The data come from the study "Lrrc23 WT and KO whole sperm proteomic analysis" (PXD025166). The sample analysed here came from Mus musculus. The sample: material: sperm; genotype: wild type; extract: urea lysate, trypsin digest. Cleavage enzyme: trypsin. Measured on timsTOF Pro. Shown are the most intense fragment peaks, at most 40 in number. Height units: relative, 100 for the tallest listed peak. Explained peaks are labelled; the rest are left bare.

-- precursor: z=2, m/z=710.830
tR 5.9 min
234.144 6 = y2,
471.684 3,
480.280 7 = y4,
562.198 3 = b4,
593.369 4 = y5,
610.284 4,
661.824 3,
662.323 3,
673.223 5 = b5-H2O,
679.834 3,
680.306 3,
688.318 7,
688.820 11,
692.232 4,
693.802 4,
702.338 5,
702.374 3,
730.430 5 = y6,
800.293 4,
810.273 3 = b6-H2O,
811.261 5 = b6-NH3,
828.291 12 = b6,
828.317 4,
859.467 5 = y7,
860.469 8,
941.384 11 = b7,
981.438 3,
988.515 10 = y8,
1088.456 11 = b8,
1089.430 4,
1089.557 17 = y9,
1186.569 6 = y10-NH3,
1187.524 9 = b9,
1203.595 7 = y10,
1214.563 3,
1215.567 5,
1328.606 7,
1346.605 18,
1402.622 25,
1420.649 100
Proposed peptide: [+57.0215]-C[+57.0215]NTEEHIFVSK
P(correct): 90%
Competing matches: none in contention
Modifications: carbamidomethylation on the N-terminus and carbamidomethylation on C1
Bond coverage: 9 of 10
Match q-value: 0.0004
From protein: Lysosome-associated membrane glycoprotein 1 (Lamp1, P11438)
Protein positions: 327-337
Measured neutral mass: 1419.645 Da
Stretches of unproven order: S10-K11